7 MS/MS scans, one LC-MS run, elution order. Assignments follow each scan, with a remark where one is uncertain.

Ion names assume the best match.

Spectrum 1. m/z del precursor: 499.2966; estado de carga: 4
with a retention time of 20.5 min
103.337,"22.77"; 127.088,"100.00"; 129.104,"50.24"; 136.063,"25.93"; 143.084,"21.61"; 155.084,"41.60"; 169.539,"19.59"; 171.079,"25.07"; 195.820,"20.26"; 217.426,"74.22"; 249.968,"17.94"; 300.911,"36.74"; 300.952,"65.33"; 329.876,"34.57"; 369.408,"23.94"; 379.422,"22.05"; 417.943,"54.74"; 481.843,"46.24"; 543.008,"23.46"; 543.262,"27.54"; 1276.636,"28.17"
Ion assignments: no assignments
Rank 1: no peptide assigned

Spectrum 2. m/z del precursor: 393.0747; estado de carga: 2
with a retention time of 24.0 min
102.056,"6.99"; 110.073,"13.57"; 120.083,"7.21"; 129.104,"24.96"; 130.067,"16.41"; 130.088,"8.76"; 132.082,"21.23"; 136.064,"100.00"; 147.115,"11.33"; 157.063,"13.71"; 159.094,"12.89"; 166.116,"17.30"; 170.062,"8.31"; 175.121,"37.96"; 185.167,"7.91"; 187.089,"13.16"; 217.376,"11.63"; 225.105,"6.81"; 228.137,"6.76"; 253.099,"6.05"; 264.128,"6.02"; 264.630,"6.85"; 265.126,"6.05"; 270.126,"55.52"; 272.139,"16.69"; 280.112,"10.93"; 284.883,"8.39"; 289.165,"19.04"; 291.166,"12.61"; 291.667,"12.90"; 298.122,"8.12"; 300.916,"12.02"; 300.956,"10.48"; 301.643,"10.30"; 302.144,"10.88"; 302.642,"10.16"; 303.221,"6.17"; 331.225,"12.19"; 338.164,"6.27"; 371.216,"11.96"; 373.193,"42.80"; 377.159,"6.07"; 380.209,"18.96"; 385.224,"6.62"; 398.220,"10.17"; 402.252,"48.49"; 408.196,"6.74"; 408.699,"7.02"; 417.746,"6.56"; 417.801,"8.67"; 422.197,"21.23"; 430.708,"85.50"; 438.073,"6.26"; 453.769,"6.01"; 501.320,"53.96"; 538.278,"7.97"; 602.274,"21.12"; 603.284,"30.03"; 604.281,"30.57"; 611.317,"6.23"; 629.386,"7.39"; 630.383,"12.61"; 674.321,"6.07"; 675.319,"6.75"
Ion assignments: no assignments
Rank 1: none found

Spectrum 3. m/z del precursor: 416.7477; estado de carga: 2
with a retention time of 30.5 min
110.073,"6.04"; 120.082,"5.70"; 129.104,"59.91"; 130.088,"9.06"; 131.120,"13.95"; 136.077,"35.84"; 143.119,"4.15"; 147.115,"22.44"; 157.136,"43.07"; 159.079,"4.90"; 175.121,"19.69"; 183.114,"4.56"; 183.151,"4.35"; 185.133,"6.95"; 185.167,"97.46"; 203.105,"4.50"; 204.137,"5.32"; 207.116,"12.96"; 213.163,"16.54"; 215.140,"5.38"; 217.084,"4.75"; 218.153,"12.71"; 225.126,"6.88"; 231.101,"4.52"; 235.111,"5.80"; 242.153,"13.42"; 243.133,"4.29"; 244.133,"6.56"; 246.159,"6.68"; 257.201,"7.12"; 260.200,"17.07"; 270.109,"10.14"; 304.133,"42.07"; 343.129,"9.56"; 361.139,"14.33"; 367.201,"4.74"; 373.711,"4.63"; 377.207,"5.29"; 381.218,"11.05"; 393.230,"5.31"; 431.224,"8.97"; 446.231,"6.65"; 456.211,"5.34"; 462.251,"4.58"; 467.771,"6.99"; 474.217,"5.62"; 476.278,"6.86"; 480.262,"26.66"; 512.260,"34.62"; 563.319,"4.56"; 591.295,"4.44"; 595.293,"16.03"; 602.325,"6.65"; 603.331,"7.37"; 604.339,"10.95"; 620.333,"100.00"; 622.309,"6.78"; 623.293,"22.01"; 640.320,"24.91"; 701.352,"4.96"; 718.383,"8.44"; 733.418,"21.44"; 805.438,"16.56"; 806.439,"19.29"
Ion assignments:
- 147.115: y1+
- 260.200: y2+
- 476.278: y4+
- 620.333: y6+
- 733.418: y7+
- 213.163: b2+
- 129.104: y1-H2O+
- 130.088: y1-NH3+
- 602.325: y6-H2O+
- 185.167: a2+
- 361.139: internal GSSE
Rank 1: VIGSSEIK (confidence 85%); another sequence or form (confidence 15%)
Chemical formula: C36H65N9O13

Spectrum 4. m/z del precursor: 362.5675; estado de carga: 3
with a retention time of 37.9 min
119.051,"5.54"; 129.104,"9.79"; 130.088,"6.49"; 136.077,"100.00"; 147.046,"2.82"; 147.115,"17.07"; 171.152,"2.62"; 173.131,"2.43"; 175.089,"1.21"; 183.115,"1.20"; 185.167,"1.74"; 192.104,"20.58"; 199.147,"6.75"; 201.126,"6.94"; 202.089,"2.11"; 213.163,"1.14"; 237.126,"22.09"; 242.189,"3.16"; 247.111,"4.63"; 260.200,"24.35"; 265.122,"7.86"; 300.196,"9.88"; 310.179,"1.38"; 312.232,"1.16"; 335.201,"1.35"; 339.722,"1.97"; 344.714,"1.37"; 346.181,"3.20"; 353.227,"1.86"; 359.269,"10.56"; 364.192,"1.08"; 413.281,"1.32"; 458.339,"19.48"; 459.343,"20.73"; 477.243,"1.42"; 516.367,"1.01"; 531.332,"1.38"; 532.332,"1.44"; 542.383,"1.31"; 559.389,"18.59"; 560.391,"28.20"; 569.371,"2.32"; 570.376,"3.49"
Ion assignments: no assignments
Rank 1: unknown

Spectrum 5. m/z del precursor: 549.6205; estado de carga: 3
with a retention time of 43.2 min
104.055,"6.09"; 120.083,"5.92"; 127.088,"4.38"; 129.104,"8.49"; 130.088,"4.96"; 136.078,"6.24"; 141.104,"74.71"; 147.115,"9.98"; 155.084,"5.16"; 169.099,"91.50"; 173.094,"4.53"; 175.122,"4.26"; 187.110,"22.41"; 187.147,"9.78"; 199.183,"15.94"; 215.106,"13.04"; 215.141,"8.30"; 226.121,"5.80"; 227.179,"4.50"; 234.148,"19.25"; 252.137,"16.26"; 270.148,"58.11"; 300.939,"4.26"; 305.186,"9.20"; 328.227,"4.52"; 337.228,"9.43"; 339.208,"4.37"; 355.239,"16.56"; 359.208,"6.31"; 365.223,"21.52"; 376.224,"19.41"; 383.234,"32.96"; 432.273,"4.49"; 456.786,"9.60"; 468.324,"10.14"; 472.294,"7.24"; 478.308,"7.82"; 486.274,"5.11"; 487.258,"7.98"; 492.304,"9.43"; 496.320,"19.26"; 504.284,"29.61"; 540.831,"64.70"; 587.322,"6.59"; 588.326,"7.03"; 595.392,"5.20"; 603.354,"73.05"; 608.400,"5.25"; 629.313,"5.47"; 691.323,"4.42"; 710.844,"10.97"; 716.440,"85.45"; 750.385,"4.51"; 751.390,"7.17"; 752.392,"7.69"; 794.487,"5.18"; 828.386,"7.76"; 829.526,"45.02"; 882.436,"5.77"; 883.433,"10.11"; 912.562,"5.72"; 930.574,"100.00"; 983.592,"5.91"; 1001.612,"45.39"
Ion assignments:
- 175.122: y1+
- 691.323: y5+
- 828.386: y6+
- 629.313: y10++
- 710.844: y11++
- 227.179: b2+
- 199.183: a2+
- 136.078: imm Y
Rank 1: LIYSTLQHSENWR (confidence 55%); another sequence or form (confidence 45%)

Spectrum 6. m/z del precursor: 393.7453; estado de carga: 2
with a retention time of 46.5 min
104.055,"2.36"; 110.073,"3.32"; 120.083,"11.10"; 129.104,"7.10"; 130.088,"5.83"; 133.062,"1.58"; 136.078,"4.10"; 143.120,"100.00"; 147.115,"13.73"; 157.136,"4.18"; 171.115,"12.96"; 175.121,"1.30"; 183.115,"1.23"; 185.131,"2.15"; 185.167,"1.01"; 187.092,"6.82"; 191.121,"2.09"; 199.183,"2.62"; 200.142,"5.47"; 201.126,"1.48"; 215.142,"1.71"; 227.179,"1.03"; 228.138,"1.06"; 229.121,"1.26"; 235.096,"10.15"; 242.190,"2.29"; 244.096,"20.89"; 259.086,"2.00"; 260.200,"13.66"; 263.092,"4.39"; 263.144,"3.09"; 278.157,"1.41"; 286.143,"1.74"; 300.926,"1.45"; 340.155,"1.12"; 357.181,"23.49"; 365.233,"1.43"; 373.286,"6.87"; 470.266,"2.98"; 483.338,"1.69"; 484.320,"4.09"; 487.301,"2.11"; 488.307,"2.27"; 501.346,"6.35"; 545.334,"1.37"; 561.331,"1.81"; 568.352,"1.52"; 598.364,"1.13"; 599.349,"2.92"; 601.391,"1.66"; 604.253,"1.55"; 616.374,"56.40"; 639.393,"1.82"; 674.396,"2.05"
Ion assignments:
- 147.115: y1+
- 260.200: y2+
- 373.286: y3+
- 501.346: y4+
- 616.374: y5+
- 365.233: y6++
- 171.115: b2+
- 286.143: b3+
- 129.104: y1-H2O+
- 130.088: y1-NH3+
- 242.190: y2-H2O+
- 483.338: y4-H2O+
- 484.320: y4-NH3+
- 598.364: y5-H2O+
- 599.349: y5-NH3+
- 143.120: a2+
- 199.183: internal LL-CO
- 201.126: internal ID-CO
- 227.179: internal LL
- 229.121: internal ID
- 244.096: internal DQ
- 357.181: internal IDQ
- 470.266: internal IDQL
Rank 1: GIDQLLK (confidence 95%)
Chemical formula: C35H63N9O11

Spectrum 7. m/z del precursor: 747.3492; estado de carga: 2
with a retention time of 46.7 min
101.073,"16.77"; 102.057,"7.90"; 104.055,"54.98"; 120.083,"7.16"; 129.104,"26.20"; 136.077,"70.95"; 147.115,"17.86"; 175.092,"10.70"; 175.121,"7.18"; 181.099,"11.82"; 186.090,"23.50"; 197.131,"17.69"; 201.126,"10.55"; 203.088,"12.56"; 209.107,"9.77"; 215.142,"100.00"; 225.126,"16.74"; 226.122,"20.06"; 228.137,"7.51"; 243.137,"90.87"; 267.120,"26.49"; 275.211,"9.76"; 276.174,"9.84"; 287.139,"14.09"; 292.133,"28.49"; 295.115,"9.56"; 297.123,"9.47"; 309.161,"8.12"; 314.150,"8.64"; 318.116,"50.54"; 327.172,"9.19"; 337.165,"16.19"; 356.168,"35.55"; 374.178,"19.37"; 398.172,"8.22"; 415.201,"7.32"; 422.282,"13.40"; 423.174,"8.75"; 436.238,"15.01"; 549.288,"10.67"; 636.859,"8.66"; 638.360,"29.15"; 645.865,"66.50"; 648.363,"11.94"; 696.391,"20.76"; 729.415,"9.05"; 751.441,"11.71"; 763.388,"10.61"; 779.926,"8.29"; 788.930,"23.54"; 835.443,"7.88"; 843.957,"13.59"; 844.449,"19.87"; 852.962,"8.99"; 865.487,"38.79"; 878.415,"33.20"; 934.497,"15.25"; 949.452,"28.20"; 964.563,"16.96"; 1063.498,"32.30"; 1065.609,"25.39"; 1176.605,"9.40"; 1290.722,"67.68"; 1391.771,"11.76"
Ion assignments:
- 175.121: y1+
- 878.415: y7+
- 1063.498: y9+
- 243.137: b2+
- 374.178: b3+
- 225.126: b2-H2O+
- 356.168: b3-H2O+
- 102.057: a1+
- 215.142: a2+
- 104.055: imm M
Rank 1: ELMGANNTVEEMR (confidence 60%); another sequence or form (confidence 40%)
Apparently also in the isolation window: MADLNANDVTAAMR, 2+, precursor 746.86. Ions: b2+ 203.088, b3+ 318.116, y5+ 549.288, y6+ 648.363, y7+ 763.388

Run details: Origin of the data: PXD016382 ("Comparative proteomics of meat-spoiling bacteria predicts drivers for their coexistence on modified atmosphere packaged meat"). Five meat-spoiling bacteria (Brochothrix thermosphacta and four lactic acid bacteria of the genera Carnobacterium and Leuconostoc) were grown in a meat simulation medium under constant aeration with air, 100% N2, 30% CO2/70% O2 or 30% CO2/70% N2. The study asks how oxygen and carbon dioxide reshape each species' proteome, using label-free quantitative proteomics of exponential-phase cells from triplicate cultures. Recorded for this sample: material: bacterial cells; medium: meat simulation medium; time: exponential growth phase. Digestion was done with trypsin. The instrument in this experiment was Q Exactive HF-X; ions were fragmented by HCD.